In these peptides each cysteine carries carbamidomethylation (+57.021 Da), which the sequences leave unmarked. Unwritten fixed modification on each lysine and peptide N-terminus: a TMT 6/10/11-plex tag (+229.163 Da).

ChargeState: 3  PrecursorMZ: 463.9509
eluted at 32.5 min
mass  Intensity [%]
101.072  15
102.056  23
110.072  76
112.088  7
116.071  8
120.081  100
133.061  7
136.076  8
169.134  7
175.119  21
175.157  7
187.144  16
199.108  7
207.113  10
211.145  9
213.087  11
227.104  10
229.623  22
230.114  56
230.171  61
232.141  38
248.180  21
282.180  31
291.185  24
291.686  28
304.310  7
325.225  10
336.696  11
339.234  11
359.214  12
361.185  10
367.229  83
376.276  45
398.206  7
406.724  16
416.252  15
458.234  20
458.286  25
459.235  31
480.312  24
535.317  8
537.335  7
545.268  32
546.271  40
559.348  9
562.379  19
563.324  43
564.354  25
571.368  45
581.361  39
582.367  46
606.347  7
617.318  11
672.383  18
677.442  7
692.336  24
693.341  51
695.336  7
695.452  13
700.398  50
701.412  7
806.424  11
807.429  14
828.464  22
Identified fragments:
- 101.072: immonium Q
- 102.056: immonium E
- 230.171: intact tag
- 359.214: b1
- 376.276: y1
- 458.286: b2
- 562.379: y3
- 571.368: b3
- 700.398: b4
- 828.464: b5
Best candidate: EVLEQVSK
Estimated probability: 0.90
PTMs: only the fixed ones
Calculated mass: 1388.8281 Da
Intensity explained: 21%
Backbone bonds with an ion: 6 of 7
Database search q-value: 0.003
Protein match: Acyl-CoA synthetase short-chain family member 3, mitochondrial (Acss3, A0A0G2K047)
Protein positions: 144-151
Precursor neutral mass: 1388.831 Da

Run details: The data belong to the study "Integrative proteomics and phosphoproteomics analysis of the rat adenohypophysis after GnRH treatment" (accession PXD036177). The specimen is from Rattus norvegicus. Recorded for this sample: material: adenohypophysis; multiplexed conditions: negative control and GnRH (gonadorelin) treated. Cleavage enzyme: trypsin. The measurements used Q Exactive HF as the mass spectrometer and HCD for fragmentation.